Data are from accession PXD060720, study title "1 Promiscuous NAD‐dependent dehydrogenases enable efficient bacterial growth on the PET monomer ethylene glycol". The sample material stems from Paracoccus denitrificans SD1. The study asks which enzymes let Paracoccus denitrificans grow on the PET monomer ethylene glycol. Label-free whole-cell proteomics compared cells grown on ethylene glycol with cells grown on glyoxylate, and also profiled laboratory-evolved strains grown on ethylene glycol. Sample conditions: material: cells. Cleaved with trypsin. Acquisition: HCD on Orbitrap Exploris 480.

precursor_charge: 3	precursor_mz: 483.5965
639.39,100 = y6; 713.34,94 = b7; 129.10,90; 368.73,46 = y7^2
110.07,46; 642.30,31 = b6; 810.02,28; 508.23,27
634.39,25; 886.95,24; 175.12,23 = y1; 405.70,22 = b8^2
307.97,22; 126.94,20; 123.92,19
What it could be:
* MAARPDAPPAKPAR	probable, 90%
Theoretical neutral mass: 1447.7718 Da
Explained intensity: 51%
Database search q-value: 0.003
From protein: Exodeoxyribonuclease 7 large subunit (xseA, A1B9A0)